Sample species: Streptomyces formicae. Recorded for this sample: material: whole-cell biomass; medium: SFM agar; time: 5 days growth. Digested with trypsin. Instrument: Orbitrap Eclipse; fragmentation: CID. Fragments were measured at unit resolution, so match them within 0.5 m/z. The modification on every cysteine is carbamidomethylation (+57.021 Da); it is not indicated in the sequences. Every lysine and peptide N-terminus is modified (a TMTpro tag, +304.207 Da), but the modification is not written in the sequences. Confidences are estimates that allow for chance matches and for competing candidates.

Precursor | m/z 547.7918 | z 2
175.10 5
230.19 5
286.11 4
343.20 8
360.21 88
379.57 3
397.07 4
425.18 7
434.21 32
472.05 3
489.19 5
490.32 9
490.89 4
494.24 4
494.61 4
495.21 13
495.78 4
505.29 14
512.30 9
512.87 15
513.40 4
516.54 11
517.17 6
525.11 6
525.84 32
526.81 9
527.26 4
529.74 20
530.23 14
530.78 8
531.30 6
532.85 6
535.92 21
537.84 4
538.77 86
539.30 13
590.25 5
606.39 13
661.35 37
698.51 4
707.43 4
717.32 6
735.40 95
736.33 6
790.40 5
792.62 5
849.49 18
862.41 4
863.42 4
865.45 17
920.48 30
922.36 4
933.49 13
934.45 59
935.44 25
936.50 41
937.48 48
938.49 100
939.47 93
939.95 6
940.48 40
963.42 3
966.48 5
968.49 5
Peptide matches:
1) EATEGGAR 0.99
Monoisotopic mass: 1093.5688 Da | Precursor error: +0.2 ppm | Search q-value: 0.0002 | Organism: Streptomyces formicae | Neutral mass: 1093.569 Da
Peak identities: 175.10 y1; 286.11 y3-NH3; 343.20 y4-NH3; 360.21 y4; 434.21 b1; 489.19 y5; 505.29 b2; 538.77 prec-H2O(2+); 590.25 y6; 606.39 b3; 661.35 y7; 707.43 a4; 717.32 b4-H2O; 735.40 b4; 736.33 b4 isotope; 849.49 b6; 920.48 b7